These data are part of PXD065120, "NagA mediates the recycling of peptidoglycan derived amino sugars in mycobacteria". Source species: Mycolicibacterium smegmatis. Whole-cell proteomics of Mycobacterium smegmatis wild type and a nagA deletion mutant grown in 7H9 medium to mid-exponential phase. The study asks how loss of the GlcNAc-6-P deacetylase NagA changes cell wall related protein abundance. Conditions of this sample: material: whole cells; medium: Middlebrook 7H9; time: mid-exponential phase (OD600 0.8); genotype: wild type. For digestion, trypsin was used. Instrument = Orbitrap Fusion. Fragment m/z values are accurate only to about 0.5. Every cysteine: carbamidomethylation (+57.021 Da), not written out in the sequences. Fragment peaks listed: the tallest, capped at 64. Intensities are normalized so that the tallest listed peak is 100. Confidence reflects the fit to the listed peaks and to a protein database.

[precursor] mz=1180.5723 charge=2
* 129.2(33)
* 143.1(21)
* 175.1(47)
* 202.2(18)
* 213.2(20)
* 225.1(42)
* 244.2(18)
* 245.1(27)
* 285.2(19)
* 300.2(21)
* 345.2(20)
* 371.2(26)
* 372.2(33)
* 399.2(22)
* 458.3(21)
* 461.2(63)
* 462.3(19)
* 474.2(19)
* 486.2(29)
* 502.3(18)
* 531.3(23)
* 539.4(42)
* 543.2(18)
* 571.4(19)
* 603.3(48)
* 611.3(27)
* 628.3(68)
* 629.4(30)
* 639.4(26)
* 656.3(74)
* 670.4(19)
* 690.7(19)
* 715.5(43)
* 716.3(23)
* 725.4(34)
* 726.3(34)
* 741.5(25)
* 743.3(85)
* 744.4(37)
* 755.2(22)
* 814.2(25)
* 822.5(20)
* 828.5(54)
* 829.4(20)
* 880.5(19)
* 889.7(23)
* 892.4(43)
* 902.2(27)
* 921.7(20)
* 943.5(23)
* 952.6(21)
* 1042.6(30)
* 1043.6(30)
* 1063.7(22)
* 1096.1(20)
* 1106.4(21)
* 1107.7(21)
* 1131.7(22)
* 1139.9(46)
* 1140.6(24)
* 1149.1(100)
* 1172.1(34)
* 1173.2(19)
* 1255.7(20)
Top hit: GISNFHSPSDVIVDASMPAM(ox)IR
Confidence: 0.95
Alternatives: GISNFHSPSDVIVDASM(ox)PAMIR - 0.05
Too few site-determining ions to place the modification firmly.
Elemental formula: C101H162N28O33S2; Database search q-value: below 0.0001; From protein: Isocitrate dehydrogenase [NADP] (MSMEG_1654, A0QSZ3); Protein's organism: Mycolicibacterium smegmatis; Residues the ladder does not order: G1-N4, P8-D10, V13-D14, A15-M17, P18-I21
Identified fragments, assuming the first:
* 129.2(33) "unassigned"
* 143.1(21) "a2"
* 175.1(47) "y1"
* 202.2(18) "unassigned"
* 213.2(20) "unassigned"
* 225.1(42) "unassigned"
* 244.2(18) "unassigned"
* 245.1(27) "unassigned"
* 285.2(19) "unassigned"
* 300.2(21) "unassigned"
* 345.2(20) "unassigned"
* 371.2(26) "unassigned"
* 372.2(33) "b4"
* 399.2(22) "unassigned"
* 458.3(21) "unassigned"
* 461.2(63) "unassigned"
* 462.3(19) "unassigned"
* 474.2(19) "unassigned"
* 486.2(29) "unassigned"
* 502.3(18) "b5-NH3"
* 531.3(23) "unassigned"
* 539.4(42) "unassigned"
* 543.2(18) "unassigned"
* 571.4(19) "b11^2"
* 603.3(48) "y5"
* 611.3(27) "unassigned"
* 628.3(68) "unassigned"
* 629.4(30) "unassigned"
* 639.4(26) "b6-NH3"
* 656.3(74) "b6"
* 670.4(19) "unassigned"
* 690.7(19) "unassigned"
* 715.5(43) "unassigned"
* 716.3(23) "unassigned"
* 725.4(34) "b7-H2O"
* 726.3(34) "b7-NH3"
* 741.5(25) "unassigned"
* 743.3(85) "b7"
* 744.4(37) "b7+i"
* 755.2(22) "unassigned"
* 814.2(25) "unassigned"
* 822.5(20) "b8-H2O"
* 828.5(54) "unassigned"
* 829.4(20) "unassigned"
* 880.5(19) "unassigned"
* 889.7(23) "unassigned"
* 892.4(43) "y8"
* 902.2(27) "unassigned"
* 921.7(20) "y17^2"
* 943.5(23) "unassigned"
* 952.6(21) "unassigned"
* 1042.6(30) "b10"
* 1043.6(30) "unassigned"
* 1063.7(22) "unassigned"
* 1096.1(20) "unassigned"
* 1106.4(21) "y10"
* 1107.7(21) "unassigned"
* 1131.7(22) "unassigned"
* 1139.9(46) "unassigned"
* 1140.6(24) "unassigned"
* 1149.1(100) "unassigned"
* 1172.1(34) "unassigned"
* 1173.2(19) "unassigned"
* 1255.7(20) "unassigned"